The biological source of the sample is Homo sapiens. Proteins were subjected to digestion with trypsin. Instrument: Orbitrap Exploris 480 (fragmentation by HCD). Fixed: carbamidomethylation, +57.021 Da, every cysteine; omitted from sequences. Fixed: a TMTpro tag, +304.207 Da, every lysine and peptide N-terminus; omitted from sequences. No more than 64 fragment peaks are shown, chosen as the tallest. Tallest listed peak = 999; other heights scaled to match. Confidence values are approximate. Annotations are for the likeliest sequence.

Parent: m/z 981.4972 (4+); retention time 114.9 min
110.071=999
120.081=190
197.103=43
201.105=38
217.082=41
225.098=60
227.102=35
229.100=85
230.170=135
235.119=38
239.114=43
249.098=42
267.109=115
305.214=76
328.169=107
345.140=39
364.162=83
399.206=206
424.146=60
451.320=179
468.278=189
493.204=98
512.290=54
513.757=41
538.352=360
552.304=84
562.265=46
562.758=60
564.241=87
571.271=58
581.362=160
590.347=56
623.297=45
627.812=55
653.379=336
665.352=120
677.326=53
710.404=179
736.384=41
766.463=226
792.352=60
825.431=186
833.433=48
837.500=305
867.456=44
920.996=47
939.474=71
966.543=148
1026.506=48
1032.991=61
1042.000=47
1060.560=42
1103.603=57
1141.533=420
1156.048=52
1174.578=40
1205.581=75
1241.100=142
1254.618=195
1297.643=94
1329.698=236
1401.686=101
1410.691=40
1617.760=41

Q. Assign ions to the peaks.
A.
* 110.071 = immonium H
* 1141.533 = b7
* 538.352 = y2
* 653.379 = y3
* 837.500 = y5
* 1329.698 = y9
* 766.463 = y4
* 399.206 = internal-PMVA
* 1254.618 = b8
* 120.081 = immonium F
* 468.278 = b1
* 825.431 = b4
* 451.320 = y1
* 710.404 = b3
* 581.362 = b2
* 966.543 = y6
* 1241.100 = b19^2+
* 665.352 = y9^2+
* 267.109 = internal-EH
* 328.169 = internal-PMV
* 1401.686 = b9
* 493.204 = internal-PEHE
* 1297.643 = b20^2+
* 564.241 = internal-PEHEA
* 229.100 = internal-PM
* 552.304 = y7^2+
* 364.162 = internal-PEH
* 305.214 = intact tag
* 1205.581 = b18^2+
* 939.474 = b5
* 1032.991 = b15-H2O^2+
* 225.098 = internal-SH
* 1103.603 = y7
* 512.290 = internal-PMVAI
* 677.326 = internal-PEHEAL
* 1156.048 = b17^2+
* 1026.506 = b6
* 1042.000 = b15^2+
* 920.996 = y14^2+
* 197.103 = internal-SH-CO
* 239.114 = internal-EH-CO
* 249.098 = internal-EH-H2O
* 217.082 = internal-SE
* 1617.760 = b11
* 1410.691 = b22^2+
* 345.140 = internal-SEQ
* 235.119 = internal-HP
* 201.105 = internal-PM-CO
* 227.102 = internal-PE

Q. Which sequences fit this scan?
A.
* YLEDNSDLFSEQLSHPMVAIPEHEALDSK, probability 99%

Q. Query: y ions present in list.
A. y1, y2, y3, y4, y5, y6, y7, y9 and y14.

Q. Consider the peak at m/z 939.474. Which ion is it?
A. m/z 939.474, ion b5, the first 5 residues (YLEDN), charge 1+.

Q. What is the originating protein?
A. Isoform 2 of Muscular LMNA-interacting protein (MLIP, Q5VWP3-2), residues 204 to 232.